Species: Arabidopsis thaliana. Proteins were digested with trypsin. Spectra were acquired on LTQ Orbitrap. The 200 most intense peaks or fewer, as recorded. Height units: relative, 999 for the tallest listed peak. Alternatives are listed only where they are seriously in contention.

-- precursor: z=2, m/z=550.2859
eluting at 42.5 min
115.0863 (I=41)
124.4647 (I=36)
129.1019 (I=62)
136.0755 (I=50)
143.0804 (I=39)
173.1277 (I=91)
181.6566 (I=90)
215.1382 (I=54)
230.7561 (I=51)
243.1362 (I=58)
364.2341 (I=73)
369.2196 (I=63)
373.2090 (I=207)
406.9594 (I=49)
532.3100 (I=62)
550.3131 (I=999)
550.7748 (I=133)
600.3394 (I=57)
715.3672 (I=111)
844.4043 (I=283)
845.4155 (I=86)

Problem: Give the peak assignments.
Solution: 373.2090 y3, 600.3394 y5, 715.3672 y6, 844.4043 y7, 143.0804 b2, 129.1019 y1-H2O, 115.0863 a2, 215.1382 int. IE-CO, 243.1362 int. IE

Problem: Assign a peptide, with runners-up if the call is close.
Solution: AAIEDVQPEK
Assignment confidence: 99%

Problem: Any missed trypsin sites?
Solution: None were missed.

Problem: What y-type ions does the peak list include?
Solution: y3, y5, y6 and y7.

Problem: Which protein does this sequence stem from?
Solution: Organellar oligopeptidase A, chloroplastic/mitochondrial (OOP, Q94AM1), residues 178 to 187 (other genes whose proteins hold it: 3).

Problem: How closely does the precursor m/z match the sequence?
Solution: Against the calculated m/z of 550.2851, the error is +1.4 ppm.